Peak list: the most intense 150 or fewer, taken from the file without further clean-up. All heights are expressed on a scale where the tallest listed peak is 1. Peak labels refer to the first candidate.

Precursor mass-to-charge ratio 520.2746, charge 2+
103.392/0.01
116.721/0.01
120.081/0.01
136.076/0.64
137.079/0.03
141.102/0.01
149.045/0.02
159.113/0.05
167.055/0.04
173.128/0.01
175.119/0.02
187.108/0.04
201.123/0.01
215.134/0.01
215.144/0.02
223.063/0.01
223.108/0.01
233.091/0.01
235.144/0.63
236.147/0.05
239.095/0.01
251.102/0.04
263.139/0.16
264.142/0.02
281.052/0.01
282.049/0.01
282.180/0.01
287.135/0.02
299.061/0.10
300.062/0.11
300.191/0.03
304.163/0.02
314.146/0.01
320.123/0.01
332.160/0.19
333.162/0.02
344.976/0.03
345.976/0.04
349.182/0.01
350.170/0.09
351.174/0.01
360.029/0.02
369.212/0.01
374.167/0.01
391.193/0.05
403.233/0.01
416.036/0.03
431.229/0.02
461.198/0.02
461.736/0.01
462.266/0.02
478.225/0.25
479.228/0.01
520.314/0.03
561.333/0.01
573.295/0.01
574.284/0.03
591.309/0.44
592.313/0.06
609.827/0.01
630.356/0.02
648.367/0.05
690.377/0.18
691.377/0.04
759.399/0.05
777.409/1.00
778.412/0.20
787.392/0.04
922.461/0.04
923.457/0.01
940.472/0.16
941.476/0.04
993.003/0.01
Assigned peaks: 304.163: y2 +RE; 391.193: y3 +S; 478.225: y4 +S; 591.309: y5 +L; 690.377: y6 +V; 777.409: y7 +S; 940.472: y8 +Y; 263.139: b2 +VY; 350.170: b3 +S; 287.135: y2-NH3; 374.167: y3-NH3; 461.198: y4-NH3; 573.295: y5-H2O; 574.284: y5-NH3; 759.399: y7-H2O; 922.461: y8-H2O; 461.736: y8-H2O++; 332.160: b3-H2O; 431.229: b4-H2O; 235.144: a2; 159.113: internal SV-CO; 173.128: internal LS-CO; 187.108: internal SV; 201.123: internal LS; 223.108: internal YS-CO; 233.091: internal YS-H2O; 251.102: internal YS; 282.180: internal SVL-H2O; 300.191: internal SVL; 136.076: immonium Y; 137.079: immonium Y isotope; 236.147: a2 isotope; 264.142: b2 isotope; 333.162: b3-H2O isotope; 351.174: b3 isotope; 479.228: y4 isotope; 592.313: y5 isotope; 691.377: y6 isotope; 778.412: y7 isotope; 923.457: y8-H2O isotope; 941.476: y8 isotope
Candidates, best first: {"VYSVLSSRE": 0.99}
Chemical formula: C45H74N12O16; Calculated mass: 1038.5346 Da; Mass error: +0.1 ppm; Share of listed intensity explained: 86%; Bonds covered: 7 of 8; From protein: carbonic anhydrase (CA2, C0IX24); Protein's organism: Stylophora pistillata; Neutral mass: 1038.535 Da; Stretches of unproven order: R8-E9

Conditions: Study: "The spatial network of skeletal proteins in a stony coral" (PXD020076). Species of origin: Stylophora pistillata. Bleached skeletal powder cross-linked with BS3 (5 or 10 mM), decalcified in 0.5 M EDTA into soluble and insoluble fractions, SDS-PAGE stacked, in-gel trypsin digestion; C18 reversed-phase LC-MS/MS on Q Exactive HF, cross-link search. Sample conditions: material: skeleton (cleaned skeletal powder); treatment: BS3 cross-linking; extract: EDTA-soluble skeletal organic matrix. The peptides result from digestion with trypsin. Instrument used: Q Exactive HF.